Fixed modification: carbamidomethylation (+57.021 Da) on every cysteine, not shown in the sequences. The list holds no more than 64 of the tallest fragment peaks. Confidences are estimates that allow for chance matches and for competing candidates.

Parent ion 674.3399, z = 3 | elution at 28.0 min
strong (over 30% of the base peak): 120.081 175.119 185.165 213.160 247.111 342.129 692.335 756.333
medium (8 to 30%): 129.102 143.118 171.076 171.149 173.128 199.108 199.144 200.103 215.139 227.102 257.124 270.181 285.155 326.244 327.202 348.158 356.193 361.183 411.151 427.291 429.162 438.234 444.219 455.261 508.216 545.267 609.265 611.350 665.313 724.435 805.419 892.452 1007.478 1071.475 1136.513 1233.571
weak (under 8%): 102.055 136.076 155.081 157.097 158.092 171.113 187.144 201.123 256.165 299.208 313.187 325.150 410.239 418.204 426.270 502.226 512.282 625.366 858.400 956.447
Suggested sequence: VVAQGVGIPEDSIFTM(+15.99)ADR - very high
Calculated mass: 2019.9935 Da
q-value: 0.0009
Protein: Protein AMBP (AMBP, P02760)
Position in protein: 167-185
Organism: Homo sapiens
Measured neutral mass: 2019.998 Da
Assignments:
  102.055 E immonium
  120.081 F immonium
  158.092 y1-NH3
  171.149 a2
  175.119 y1
  199.144 b2
  257.124 internal-AQG
  270.181 b3
  285.155 internal-QGV
  327.202 internal-GVGI
  342.129 internal-PED
  356.193 internal-VAQG
  361.183 y3
  429.162 internal-PEDS
  438.234 b5-NH3
  444.219 y4-CH4SO
  455.261 b5
  508.216 y4
  545.267 y5-CH4SO
  609.265 y5
  611.350 b7
  692.335 y6-CH4SO
  724.435 b8
  756.333 y6
  805.419 y7-CH4SO
  892.452 y8-CH4SO
  956.447 y8
  1007.478 y9-CH4SO
  1071.475 y9
  1136.513 y10-CH4SO
  1233.571 y11-CH4SO

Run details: Taxon: Homo sapiens. Sample conditions: material: normal palmar fascia explant tissue; clinical group: normal (carpal tunnel surgery control). Enzyme used for proteolysis: trypsin. MS/MS acquired on Q Exactive.